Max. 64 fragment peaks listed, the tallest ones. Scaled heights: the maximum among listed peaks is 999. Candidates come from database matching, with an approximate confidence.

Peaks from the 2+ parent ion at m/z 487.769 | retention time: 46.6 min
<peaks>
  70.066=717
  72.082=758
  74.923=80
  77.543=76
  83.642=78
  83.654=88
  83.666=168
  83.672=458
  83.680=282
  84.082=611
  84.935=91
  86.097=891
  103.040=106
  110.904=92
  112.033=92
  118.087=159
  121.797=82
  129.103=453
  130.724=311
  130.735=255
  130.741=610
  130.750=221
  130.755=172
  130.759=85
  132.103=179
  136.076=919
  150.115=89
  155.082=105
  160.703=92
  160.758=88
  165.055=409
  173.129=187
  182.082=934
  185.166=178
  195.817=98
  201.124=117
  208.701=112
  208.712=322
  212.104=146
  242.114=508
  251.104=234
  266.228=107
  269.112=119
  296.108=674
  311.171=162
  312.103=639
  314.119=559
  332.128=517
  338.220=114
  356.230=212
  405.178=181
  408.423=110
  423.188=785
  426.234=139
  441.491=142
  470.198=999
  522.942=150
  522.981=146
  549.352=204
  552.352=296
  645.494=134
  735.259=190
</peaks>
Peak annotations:
- y1+, 182.082
- y2+, 269.112
- y4+, 423.188
- b3+, 356.230
- b5+, 552.352
- y2-H2O+, 251.104
- y4-H2O+, 405.178
- b3-H2O+, 338.220
- internal PGS, 242.114
- internal NPV, 311.171
- Imm-P, 70.066
- Imm-V, 72.082
- Imm-K-NH3, 84.082
- Imm-L/I, 86.097
- Imm-Y, 136.076
Proposed peptide: KLNPVPGSY
Conf.: 0.99
Modifications: none
Elemental formula: C45H71N11O13
Monoisotopic mass: 973.5233 Da
Share of listed intensity explained: 41%
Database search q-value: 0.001
Precursor neutral mass: 973.523 Da
Order taken from the database: K1-N3, P4-V5, P6-G7

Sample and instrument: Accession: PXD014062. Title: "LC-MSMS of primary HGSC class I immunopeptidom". Sample: Homo sapiens. Recorded for this sample: material: ovarian tumor tissue; clinical group: high-grade serous ovarian carcinoma; extract: MHC class I immunoprecipitated peptides (W6/32). The analysis was done without digesting the sample with a protease. The mass spectrometer was Q Exactive HF.